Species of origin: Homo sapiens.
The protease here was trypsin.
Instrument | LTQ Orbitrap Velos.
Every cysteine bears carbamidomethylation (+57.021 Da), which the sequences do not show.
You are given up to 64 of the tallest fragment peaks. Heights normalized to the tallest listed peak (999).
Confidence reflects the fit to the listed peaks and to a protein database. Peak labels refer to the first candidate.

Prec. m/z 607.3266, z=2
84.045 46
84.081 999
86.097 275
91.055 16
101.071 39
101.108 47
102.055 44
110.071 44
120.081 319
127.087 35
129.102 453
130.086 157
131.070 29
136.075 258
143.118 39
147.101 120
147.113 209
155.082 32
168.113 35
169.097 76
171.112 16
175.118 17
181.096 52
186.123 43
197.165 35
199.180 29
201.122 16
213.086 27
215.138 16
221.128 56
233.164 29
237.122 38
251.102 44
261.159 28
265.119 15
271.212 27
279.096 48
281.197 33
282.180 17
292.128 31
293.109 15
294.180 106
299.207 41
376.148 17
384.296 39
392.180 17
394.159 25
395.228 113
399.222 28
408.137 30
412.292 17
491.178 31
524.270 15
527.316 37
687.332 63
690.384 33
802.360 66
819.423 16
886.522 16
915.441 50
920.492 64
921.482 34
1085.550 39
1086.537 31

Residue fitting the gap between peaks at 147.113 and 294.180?
The distance between the peaks is 147.067, which fits the residue mass of phenylalanine (F), 147.068.

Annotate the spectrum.
y(1) +K 147.113
y(2) +F 294.180
y(3) +T 395.228
y(4) +E 524.270
y(5) +Y 687.332
y(6) +D 802.360
y(7) +I 915.441
y(9) +GL 1085.550
b(2) +KG 186.123
b(3) +L 299.207
b(4) +I 412.292
b(5) +D 527.316
b(6) +Y 690.384
b(7) +E 819.423
y(1)-H2O 129.102
y(1)-NH3 130.086
b(2)-H2O 168.113
b(2)-NH3 169.097
b(3)-H2O 281.197
b(3)-NH3 282.180
a(1) 101.108
a(3) 271.212
a(4) 384.296
int GL-CO 143.118
int GL 171.112
int DY-CO 251.102
int DY 279.096
int YET-H2O 376.148
int IDY 392.180
int YET 394.159
int GLID 399.222
int DYE 408.137
imm. E-H2O 84.045
imm. K-NH3 84.081
imm. L/I 86.097
imm. E 102.055
imm. F 120.081
imm. Y 136.075

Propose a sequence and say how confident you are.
{"KGLIDYETFK": "99%"}